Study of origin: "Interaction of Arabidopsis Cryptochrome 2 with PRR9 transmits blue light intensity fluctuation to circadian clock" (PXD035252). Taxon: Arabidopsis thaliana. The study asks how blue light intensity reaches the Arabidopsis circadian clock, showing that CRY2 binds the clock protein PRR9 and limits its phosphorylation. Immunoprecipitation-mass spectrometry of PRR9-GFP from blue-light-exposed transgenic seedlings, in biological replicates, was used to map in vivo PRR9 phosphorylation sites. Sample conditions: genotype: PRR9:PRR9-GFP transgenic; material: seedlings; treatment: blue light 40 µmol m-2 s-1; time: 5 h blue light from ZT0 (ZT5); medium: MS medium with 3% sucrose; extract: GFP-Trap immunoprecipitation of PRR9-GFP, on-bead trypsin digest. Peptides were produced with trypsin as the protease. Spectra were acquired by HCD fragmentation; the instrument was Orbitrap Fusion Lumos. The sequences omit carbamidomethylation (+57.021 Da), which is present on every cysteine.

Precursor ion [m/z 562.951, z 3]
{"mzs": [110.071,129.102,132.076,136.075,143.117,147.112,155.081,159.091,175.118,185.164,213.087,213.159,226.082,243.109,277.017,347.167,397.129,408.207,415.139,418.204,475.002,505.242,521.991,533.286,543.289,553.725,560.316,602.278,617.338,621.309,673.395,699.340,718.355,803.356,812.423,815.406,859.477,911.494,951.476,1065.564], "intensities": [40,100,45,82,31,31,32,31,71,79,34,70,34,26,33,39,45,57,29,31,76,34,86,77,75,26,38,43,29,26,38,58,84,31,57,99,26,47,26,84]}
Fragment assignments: 175.118 [y(1)], 560.316 [y(4)], 673.395 [y(5)], 859.477 [y(6)], 543.289 [y(8)(2+)], 602.278 [b(6)], 699.340 [b(7)], 159.091 [imm. W]
Candidate peptides:
* AATKDDPEWLKEQR 0.90
PTMs: none; Elemental formula: C73H115N21O25; Share of listed intensity explained: 19%; Order not fixed by the main ion series: A1-D6, K11-Q13